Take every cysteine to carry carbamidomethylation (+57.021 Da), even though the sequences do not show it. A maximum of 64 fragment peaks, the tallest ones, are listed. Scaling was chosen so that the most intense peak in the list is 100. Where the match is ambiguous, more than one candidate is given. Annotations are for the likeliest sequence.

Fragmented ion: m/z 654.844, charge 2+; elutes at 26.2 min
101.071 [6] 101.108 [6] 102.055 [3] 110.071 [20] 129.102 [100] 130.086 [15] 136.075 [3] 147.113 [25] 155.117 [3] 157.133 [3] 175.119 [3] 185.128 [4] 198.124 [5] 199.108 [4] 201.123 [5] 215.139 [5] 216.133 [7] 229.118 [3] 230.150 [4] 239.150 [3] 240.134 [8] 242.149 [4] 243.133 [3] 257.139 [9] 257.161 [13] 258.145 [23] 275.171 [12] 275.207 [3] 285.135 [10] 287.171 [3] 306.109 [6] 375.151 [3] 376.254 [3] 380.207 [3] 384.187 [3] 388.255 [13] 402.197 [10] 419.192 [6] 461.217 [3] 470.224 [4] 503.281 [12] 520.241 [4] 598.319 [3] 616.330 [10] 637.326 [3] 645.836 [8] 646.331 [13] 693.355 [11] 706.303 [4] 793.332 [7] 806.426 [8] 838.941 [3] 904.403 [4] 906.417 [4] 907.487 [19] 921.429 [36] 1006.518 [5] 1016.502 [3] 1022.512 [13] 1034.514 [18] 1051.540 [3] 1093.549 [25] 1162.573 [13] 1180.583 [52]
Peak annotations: 147.113 y1+ +K, 275.171 y2+ +Q, 388.255 y3+ +I, 503.281 y4+ +D, 693.355 y5+ +W[Trp->Kynurenin], 907.487 y7+ +TL, 1022.512 y8+ +D, 1093.549 y9+ +A, 1180.583 y10+ +S, 216.133 b2+ +KS, 287.171 b3+ +A, 402.197 b4+ +D, 616.330 b6+ +TL, 921.429 b8+ +W[Trp->Kynurenin]D, 461.217 b8++, 1034.514 b9+ +I, 1162.573 b10+ +Q, 129.102 y1-H2O+, 130.086 y1-NH3+, 257.161 y2-H2O+, 258.145 y2-NH3+, 198.124 b2-H2O+, 199.108 b2-NH3+, 384.187 b4-H2O+, 598.319 b6-H2O+, 904.403 b8-NH3+, 1016.502 b9-H2O+, 101.108 a1+, 1006.518 a9+, 645.836 prec-H2O++, 646.331 prec-NH3++, 201.123 internal DI-CO, 215.139 internal TL, 229.118 internal DI, 242.149 internal IQ, 306.109 internal W[Trp->Kynurenin]D, 375.151 internal SADT, 419.192 internal LW[Trp->Kynurenin]D, 520.241 internal DTLW[Trp->Kynurenin], 101.071 imm(Q)
Peptide matches: {"KSADTLW[Trp->Kynurenin]DIQK": "fairly high, 90%"}
Chemical formula: C57H93N15O20; Bonds covered: 9 of 10; Source protein: L-lactate dehydrogenase B chain (LDHB, P07195); Order taken from the database: T5-L6

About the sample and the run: Species: Homo sapiens. Sample conditions: material: right atrium biopsy; clinical group: mitral valve regurgitation; fraction: 11. Digest: trypsin. MS instrument: Q Exactive | fragmentation: HCD.